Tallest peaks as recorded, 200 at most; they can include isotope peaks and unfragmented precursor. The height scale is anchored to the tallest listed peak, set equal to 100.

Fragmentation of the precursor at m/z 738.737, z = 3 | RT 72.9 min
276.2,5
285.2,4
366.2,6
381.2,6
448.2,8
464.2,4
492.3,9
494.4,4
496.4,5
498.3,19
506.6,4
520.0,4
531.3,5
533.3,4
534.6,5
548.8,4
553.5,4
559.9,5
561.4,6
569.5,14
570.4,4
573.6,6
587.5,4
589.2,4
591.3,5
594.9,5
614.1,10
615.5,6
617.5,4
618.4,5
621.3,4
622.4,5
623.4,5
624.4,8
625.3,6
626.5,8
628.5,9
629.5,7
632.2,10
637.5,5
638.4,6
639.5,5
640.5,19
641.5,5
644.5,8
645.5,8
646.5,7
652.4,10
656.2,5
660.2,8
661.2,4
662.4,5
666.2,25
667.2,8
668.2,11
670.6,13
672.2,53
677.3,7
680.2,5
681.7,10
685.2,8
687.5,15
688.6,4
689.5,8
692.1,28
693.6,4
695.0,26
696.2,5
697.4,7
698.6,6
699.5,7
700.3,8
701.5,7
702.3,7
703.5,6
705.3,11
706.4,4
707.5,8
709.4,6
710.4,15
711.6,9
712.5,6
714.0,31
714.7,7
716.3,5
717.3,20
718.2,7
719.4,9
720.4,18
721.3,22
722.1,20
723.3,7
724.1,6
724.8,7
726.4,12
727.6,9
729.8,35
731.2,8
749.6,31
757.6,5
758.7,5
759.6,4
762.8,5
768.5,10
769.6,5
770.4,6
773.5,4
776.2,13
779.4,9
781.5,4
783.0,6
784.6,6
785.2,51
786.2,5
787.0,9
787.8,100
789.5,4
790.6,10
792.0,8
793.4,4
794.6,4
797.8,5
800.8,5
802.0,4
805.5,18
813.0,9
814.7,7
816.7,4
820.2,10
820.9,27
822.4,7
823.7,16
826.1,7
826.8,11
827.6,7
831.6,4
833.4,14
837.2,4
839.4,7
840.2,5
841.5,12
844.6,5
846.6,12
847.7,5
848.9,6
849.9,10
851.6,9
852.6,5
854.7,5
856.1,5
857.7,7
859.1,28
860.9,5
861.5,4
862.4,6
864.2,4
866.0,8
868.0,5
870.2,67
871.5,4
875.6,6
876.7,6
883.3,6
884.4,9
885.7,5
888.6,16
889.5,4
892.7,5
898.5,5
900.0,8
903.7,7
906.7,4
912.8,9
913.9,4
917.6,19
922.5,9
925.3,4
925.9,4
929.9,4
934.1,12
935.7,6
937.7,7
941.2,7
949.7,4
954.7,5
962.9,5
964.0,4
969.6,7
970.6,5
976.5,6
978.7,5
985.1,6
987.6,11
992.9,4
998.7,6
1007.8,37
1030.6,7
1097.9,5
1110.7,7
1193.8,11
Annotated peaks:
| m/z | ion |
|---|---|
| 498.3 | y4 |
| 533.3 | b5 |
| 569.5 | y5 |
| 570.4 | y5 M+1 |
| 614.1 | y11++ |
| 640.5 | y6 |
| 641.5 | y6 M+1 |
| 670.6 | y12++ |
| 672.2 | y19+++ |
| 695.0 | b13++ |
| 700.3 | b7-NH3 |
| 714.0 | y13++ |
| 717.3 | b7 |
| 718.2 | b7 M+1 |
| 749.6 | y14++ |
| 785.2 | y15++ |
| 787.8 | b15++ |
| 823.7 | b16++ |
| 841.5 | y16++ |
| 859.1 | b17++ |
| 870.2 | y17++ |
| 875.6 | b9 |
| 934.1 | y18++ |
| 1007.8 | y19++ |
Candidate peptides: {"SIFQGLAASLREDGEAAPILR": "very strong"}
Formula: C97H160N28O31
Calculated monoisotopic mass: 2213.1804 Da
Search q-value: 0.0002
Neutral mass: 2213.189 Da

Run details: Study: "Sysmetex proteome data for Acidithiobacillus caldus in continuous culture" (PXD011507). In terms of species, the sample is from Acidithiobacillus caldus. Acetone-precipitated proteins dissolved in urea/thiourea, reduced with DTT, alkylated with iodoacetamide, digested with LysC then trypsin, desalted on STAGE tips; nano-LC with a 180 min gradient, Orbitrap MS/MS, positive mode, data-dependent acquisition. Sample conditions: strain: DSM 8584; genome: GCF_000175575.2; setting: axenic continuous culture, 38 °C; medium: Mackintosh basal salt medium with 5 mM potassium tetrathionate, pH 2.0. The proteins underwent trypsin digestion. Fragmentation: CID; instrument: LTQ Orbitrap Elite. Fragment masses are of low resolution, good to about 0.5 m/z.